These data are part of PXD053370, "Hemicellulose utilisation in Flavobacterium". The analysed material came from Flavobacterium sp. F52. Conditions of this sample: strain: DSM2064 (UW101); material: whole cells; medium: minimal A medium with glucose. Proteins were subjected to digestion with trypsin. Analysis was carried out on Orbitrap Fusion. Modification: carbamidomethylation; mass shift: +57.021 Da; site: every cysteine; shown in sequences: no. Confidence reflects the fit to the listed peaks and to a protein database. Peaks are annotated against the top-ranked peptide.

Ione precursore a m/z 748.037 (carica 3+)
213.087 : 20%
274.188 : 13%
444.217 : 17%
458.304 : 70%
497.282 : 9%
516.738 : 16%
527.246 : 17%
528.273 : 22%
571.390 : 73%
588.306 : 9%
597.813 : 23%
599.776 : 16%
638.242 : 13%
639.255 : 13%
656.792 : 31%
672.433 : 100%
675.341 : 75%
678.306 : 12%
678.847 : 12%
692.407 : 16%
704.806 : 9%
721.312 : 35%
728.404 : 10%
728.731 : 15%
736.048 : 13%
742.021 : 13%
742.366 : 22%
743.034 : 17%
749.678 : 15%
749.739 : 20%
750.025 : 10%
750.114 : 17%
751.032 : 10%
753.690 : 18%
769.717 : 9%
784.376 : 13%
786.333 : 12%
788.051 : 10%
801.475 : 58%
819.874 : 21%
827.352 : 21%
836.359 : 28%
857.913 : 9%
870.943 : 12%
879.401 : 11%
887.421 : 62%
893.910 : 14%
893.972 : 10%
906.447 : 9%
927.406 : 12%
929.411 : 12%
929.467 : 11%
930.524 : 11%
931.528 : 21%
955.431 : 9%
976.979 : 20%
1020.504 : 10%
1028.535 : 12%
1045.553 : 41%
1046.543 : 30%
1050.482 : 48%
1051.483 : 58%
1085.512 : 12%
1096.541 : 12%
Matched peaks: 274.188 (y2), 458.304 (y4), 571.390 (y5), 672.433 (y6), 801.475 (y7), 930.524 (y8), 1045.553 (y9), 784.376 (y13++), 857.913 (y14++), 528.273 (b4), 675.341 (b5), 887.421 (b7), 444.217 (b7++), 1050.482 (b8), 656.792 (b10++), 721.312 (b11++), 836.359 (b13++), 1028.535 (y9-NH3), 588.306 (y10-NH3++), 516.738 (b8-H2O++), 827.352 (b13-H2O++), 742.021 (prec-H2O+++), 742.366 (prec-NH3+++), 213.087 (PD internal), 638.242 (PDYFD internal), 1051.483 (b8 M+1)
Best hit: IREEFPDYFDEETLALVR (prob. 99%)
Modifications: none
Chemical formula: C102H152N24O33
Calculated mass: 2241.0954 Da
Backbone bonds with an ion: 11 of 17
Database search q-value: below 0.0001
Measured neutral mass: 2241.089 Da
Order taken from the database: I1-E4, P6-D7, A15-L16, V17-R18